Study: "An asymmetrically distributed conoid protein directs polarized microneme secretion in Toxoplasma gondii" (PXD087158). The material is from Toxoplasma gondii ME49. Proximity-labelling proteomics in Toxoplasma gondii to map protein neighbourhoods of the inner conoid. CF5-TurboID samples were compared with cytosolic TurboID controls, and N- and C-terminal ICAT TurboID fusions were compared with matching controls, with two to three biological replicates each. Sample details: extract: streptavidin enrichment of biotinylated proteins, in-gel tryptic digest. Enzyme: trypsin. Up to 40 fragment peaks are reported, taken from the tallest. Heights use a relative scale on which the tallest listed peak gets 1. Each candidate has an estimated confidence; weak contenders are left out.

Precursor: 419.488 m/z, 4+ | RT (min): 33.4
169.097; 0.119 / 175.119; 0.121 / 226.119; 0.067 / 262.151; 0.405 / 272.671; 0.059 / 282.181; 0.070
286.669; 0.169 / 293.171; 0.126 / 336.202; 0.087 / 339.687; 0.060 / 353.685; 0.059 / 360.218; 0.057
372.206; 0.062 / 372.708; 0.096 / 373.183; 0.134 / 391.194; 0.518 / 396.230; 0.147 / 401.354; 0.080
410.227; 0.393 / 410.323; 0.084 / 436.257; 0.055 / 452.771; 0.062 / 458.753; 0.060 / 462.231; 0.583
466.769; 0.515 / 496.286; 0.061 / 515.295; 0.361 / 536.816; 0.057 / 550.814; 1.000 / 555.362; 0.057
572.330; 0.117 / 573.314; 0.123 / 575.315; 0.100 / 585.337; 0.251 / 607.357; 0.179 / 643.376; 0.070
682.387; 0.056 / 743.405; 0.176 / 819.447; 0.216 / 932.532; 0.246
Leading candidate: LSERPVHLPALAESR
Reliability: 99%
Modifications: none
Molecular formula: C73H123N23O22
Calculated mass: 1673.9213 Da
Protein match: G protein gamma domain-containing protein (TGME49_252880, S8FDT0)
Residues: 146-160
Species: Toxoplasma gondii
Neutral mass: 1673.923 Da
Residues whose order the peaks leave open: L1-V6
Assignments:
y1 +R: 175.12
y2 +S: 262.15
y3 +E: 391.19
y4 +A: 462.23
y5 +L: 575.32
y7 +PA: 743.41
y7 2+: 372.21
b6: 682.39
b7 +H: 819.45
b7 2+: 410.23
b8 +L: 932.53
b8 2+: 466.77
b9 2+ +P: 515.30
b10 2+ +A: 550.81
b11 2+ +L: 607.36
y3-H2O: 373.18
internal-PA: 169.10
internal-LPA: 282.18